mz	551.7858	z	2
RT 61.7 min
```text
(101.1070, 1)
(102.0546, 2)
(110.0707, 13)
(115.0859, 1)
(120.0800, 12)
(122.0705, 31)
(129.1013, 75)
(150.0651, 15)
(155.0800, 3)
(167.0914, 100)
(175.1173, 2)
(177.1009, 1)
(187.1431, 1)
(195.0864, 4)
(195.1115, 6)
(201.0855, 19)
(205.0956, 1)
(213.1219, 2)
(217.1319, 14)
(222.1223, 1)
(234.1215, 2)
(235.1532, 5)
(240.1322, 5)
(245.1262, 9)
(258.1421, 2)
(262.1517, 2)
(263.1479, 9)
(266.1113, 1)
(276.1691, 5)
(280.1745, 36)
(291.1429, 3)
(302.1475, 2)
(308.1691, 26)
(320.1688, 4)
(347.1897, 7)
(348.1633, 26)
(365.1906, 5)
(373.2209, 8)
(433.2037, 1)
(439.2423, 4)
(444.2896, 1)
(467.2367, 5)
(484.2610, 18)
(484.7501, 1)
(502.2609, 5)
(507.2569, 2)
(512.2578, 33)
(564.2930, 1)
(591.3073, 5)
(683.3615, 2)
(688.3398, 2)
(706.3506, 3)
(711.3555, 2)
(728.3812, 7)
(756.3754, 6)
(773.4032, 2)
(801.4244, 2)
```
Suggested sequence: [+57.0215]-HLGFPFKEA (0.65); alternatively H[+57.0215]LGFPFKEA (0.25)
The doubt is over which residue is modified.
Source protein: Large ribosomal subunit protein uL5 (rplE, Q9L0C8) | Location: 177-185 | Taxon: Streptomyces coelicolor
Annotation (first sequence): 101.1070 immonium K, 102.0546 immonium E, 110.0707 immonium H, 120.0800 immonium F, 167.0914 a1, 177.1009 int GF-CO, 195.0864 b1, 201.0855 y2-H2O, 205.0956 int GF, 217.1319 int FP-CO, 240.1322 int KE-H2O, 245.1262 int FP, 258.1421 int KE, 276.1691 int FK, 280.1745 a2, 302.1475 int GFP, 308.1691 b2, 347.1897 y3, 365.1906 b3, 373.2209 int PFK, 484.2610 a4, 502.2609 int PFKE, 507.2569 b8²⁺, 512.2578 b4, 591.3073 y5, 728.3812 a6, 756.3754 b6

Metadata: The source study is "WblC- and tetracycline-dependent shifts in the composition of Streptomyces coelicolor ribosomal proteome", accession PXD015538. The sample analysed here came from Streptomyces coelicolor A3(2). Sample details: strain: A3(2); material: 70S ribosome fraction; genotype: wblC deletion mutant; treatment: tetracycline; dose: 0.25 µg/ml; time: 2 h. Proteolysis: trypsin. The instrument was Q Exactive, and the fragmentation method was HCD.